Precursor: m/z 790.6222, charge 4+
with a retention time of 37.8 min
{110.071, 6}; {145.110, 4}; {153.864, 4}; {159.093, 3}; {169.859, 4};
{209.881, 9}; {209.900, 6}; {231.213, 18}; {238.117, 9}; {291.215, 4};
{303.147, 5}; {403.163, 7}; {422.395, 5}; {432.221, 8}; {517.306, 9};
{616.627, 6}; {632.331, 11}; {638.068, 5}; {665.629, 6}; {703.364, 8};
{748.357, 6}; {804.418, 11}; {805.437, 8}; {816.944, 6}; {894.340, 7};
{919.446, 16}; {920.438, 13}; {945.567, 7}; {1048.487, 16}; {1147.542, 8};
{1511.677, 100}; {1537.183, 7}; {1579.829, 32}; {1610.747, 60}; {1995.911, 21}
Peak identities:
  110.071 immonium H
  145.110 intact tag
  403.163 internal-PGTM(ox)
  432.221 b3
  517.306 y5
  632.331 y6
  703.364 y7
  804.418 y8
  919.446 y9
  1048.487 y10
  1147.542 y11
  1511.677 b13
  1610.747 b14
Best hit: (itraq4)-ATDGGAEDRLEHDVPGTM(ox)VEDTADASLAR - very likely, 85%
Chemical formula: C125[13C]3H207N38[15N]O52S; Monoisotopic mass: 3158.4544 Da; Precursor mass error: +1.7 ppm; Backbone bonds with an ion: 10 of 28; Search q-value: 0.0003; Measured neutral mass: 3158.460 Da; Order not shown by the fragments: A1-D3, G4-D13, P15-M18, A25-R29

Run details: Species listed for the study: Triticum aestivum and Triticum turgidum subsp. durum. Amylase/trypsin inhibitors (ATIs) were silenced in common wheat (Bobwhite, by RNAi) and durum wheat (Svevo, by CRISPR-Cas9 editing), and controls and silenced lines were compared by several LC-MS/MS quantitation approaches. In this iTRAQ dataset each durum or common wheat repetition combined the control cultivar (two channels) and one silenced line (two channels) in a 4-plex, fractionated into 12 high-pH fractions. Conditions of this sample: material: wholemeal flour (grain); extract: total extractable protein (50% 1-propanol, Tris-HCl, DTT), tryptic peptides; itraq mix: control cultivar (114, 116) and ATI-silenced line (115, 117). The enzyme used for digestion was trypsin. Analysis was carried out on Q Exactive HF.